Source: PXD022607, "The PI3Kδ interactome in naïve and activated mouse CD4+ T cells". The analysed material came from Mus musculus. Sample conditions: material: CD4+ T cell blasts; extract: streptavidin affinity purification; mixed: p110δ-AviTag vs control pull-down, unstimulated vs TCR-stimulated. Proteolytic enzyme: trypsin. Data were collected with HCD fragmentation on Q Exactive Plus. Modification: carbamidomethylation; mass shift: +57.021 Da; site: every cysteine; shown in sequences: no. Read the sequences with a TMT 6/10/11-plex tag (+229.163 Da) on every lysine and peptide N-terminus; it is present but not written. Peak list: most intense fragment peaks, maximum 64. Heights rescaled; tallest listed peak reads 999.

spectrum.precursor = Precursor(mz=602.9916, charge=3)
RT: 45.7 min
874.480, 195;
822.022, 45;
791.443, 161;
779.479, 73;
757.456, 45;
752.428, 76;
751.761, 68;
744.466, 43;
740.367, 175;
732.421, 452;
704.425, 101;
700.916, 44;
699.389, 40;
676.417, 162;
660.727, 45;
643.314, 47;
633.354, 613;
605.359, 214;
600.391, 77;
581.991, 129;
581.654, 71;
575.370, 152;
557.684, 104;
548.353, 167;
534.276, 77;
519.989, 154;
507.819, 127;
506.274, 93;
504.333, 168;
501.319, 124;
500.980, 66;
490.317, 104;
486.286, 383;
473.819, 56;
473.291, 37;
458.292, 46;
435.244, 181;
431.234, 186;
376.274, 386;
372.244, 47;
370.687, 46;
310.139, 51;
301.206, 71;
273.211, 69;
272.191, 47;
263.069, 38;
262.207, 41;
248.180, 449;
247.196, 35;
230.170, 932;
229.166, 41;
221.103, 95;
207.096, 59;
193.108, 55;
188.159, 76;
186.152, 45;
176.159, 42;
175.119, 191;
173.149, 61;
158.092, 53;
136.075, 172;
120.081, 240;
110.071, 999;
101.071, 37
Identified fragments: 376.274 -> y1 +K; 504.333 -> y2 +Q; 575.370 -> y3 +A; 676.417 -> y4 +T; 791.443 -> y5 +D; 301.206 -> b1 +A; 372.244 -> b2 +A; 486.286 -> b3 +N; 633.354 -> b4 +F; 732.421 -> b5 +V; 435.244 -> b6²⁺ +H; 874.480 -> y6-CH4SO; 643.314 -> b10-H2O²⁺; 273.211 -> a1; 458.292 -> a3; 605.359 -> a4; 704.425 -> a5; 581.654 -> precursor-CH4SO³⁺; 263.069 -> int. M[+15.9949]D; 101.071 -> imm(Q); 110.071 -> imm(H); 120.081 -> imm(F); 230.170 -> cleaved tag; 581.991 -> precursor-CH4SO³⁺ 13C
First choice: AANFVHM[+15.9949]DTAQK, 90%
Mods: oxidation on M7; Chemical formula: C73[13C]8H129N19[15N]2O23S; Monoisotopic mass: 1805.9500 Da; Precursor mass error: +1.6 ppm; Explained intensity: 62%; Backbone bonds with an ion: 11 of 11; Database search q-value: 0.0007; Precursor neutral mass: 1805.953 Da